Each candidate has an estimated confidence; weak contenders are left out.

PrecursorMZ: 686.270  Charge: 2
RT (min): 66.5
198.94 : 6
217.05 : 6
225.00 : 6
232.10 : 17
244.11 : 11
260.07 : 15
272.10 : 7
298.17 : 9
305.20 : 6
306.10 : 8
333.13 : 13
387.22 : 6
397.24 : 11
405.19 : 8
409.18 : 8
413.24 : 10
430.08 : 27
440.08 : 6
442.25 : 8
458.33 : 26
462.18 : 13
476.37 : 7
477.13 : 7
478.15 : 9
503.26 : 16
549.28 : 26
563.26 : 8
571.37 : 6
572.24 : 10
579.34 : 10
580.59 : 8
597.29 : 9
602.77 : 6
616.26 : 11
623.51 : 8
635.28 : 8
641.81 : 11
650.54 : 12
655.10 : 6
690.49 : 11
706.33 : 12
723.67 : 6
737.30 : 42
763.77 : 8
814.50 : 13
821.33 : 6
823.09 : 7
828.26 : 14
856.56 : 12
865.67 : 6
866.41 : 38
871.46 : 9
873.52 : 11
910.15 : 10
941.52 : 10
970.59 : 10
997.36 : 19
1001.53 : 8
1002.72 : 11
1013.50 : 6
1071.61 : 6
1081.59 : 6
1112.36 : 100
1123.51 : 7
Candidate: C[Carbamidomethyl]VDMEGMSEADK (prob. 99%)
Calculated monoisotopic mass: 1370.5152 Da | Bond coverage: 7 of 11
Peak annotations: [(232.10, "a2"), (244.11, "y2-H2O"), (260.07, "b2"), (333.13, "y3"), (462.18, "y4"), (478.15, "a4"), (549.28, "y5"), (635.28, "b5"), (737.30, "y7"), (866.41, "y8"), (910.15, "b8"), (997.36, "y9"), (1112.36, "y10")]

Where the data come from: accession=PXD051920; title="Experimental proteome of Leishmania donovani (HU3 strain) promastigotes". The sample was sourced from Leishmania donovani. Deep proteome profiling of Leishmania donovani HU3 promastigotes used for proteogenomic re-annotation of the genome, including new protein-coding genes, N-terminal extensions and post-translational modifications. A single cultured sample was digested by different procedures (S-Trap or in-gel, trypsin or chymotrypsin) and analysed by LC-MS/MS; there are no experimental groups. Experimental condition: strain: HU3; material: promastigote cells; time: mid-logarithmic growth phase; medium: RPMI with 10% fetal bovine serum and hemin. The sample was digested using trypsin. Run on LTQ Orbitrap Velos. Expect fragment mass errors of up to 0.5 m/z.